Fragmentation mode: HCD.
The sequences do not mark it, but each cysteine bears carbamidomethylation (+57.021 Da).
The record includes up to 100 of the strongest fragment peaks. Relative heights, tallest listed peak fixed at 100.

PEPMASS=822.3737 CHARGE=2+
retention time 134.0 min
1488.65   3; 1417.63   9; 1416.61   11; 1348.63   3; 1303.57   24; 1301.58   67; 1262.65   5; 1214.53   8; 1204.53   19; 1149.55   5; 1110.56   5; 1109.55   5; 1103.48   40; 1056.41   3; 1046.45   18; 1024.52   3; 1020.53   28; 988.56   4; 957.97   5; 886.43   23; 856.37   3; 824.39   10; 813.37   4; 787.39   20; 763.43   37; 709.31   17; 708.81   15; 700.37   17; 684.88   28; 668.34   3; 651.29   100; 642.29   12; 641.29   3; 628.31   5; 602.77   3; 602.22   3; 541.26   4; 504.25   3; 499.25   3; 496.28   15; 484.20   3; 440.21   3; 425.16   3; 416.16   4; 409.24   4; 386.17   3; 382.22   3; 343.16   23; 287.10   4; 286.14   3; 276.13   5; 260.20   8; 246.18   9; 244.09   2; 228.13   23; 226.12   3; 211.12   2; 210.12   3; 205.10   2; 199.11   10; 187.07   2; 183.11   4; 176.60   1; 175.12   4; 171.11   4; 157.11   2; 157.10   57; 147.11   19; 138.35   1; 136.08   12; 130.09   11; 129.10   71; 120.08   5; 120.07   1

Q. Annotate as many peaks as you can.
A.
m/z 120.08: immonium F
m/z 129.10: a2
m/z 130.09: y1-NH3
m/z 136.08: immonium Y
m/z 147.11: y1
m/z 157.10: b2
m/z 171.11: VA internal
m/z 187.07: AD internal
m/z 199.11: PT internal
m/z 205.10: GF internal
m/z 210.12: b3-H2O
m/z 228.13: b3
m/z 244.09: GEG internal
m/z 246.18: y2
m/z 286.14: VAD internal
m/z 343.16: b4
m/z 409.24: y3
m/z 416.16: PTGC internal
m/z 440.21: b5
m/z 496.28: y4
m/z 541.26: b6
m/z 602.22: PTGCGE internal
m/z 602.77: y11++
m/z 642.29: y12-H2O++
m/z 651.29: y12++
m/z 700.37: y6
m/z 708.81: y13++
m/z 709.31: y13++ isotope
m/z 813.37: parent-H2O++
m/z 886.43: y8
m/z 1046.45: y9
m/z 1103.48: y10
m/z 1204.53: y11
m/z 1301.58: y12
m/z 1416.61: y13

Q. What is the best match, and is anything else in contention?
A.
* GVADPTGCGEGFSYVK - almost certain

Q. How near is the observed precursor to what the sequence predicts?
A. Theoretical m/z = 822.3721, thus error = +1.9 ppm.

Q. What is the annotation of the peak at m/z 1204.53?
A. m/z 1204.53, ion y11, the last 11 residues (TGCGEGFSYVK), charge 1+.

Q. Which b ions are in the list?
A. b2, b3, b4, b5 and b6.

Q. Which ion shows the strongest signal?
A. That peak, m/z 651.29, is y12++: the last 12 residues (PTGCGEGFSYVK), charge 2+.